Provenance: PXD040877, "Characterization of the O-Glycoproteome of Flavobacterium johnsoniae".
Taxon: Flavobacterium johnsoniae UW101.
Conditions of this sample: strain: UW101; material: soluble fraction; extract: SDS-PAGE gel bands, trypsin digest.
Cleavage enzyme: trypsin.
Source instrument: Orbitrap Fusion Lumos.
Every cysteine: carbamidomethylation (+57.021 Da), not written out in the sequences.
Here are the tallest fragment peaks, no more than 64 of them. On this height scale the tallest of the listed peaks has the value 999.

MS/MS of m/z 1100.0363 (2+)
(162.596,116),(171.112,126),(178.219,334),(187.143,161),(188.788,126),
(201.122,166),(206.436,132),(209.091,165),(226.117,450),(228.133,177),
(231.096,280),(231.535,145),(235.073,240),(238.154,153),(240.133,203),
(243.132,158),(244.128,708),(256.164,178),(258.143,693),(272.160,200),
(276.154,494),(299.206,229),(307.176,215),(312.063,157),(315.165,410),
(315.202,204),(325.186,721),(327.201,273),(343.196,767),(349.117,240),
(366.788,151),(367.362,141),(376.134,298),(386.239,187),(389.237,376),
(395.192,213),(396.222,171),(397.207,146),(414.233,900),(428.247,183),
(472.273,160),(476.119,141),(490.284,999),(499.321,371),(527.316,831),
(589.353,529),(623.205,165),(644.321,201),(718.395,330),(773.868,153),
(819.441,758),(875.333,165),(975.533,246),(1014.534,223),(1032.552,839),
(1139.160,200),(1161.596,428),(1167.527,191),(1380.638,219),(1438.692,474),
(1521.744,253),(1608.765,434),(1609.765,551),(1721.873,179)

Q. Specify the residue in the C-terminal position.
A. That is lysine (K).

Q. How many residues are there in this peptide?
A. 20 amino acid residues.

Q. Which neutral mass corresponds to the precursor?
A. Applying (m/z − 1.00728) × 2 yields 2198.058 Da.

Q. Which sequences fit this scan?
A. DKVAISM[Oxidation]NYEGGVTEVTLEK 0.99

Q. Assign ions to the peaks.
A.
276.154: y2
389.237: y3
490.284: y4
589.353: y5
718.395: y6
819.441: y7
975.533: y9
1032.552: y10
1161.596: y11
1438.692: y13
244.128: b2
343.196: b3
414.233: b4
527.316: b5
1167.527: b10
1380.638: b13
258.143: y2-18
472.273: y4-18
1014.534: y10-18
1521.744: y14-64
1608.765: y15-64
226.117: b2-18
325.186: b3-18
396.222: b4-18
397.207: b4-17
315.202: a3
386.239: a4
499.321: a5
171.112: VA internal
201.122: IS internal
231.096: TE internal
235.073: SM[Oxidation] internal
243.132: LE internal
272.160: AIS internal
299.206: KVA internal
315.165: GGVT internal
349.117: SM[Oxidation]N internal
1609.765: y15-64 iso1

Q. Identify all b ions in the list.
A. b2, b3, b4, b5, b10 and b13.

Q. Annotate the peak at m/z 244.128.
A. The m/z 244.128 peak is b2, meaning the first 2 residues (DK), charge 1+.

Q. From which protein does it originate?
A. Hypothetical lipoprotein (Fjoh_4302, A5FBV5), residues 120 to 139.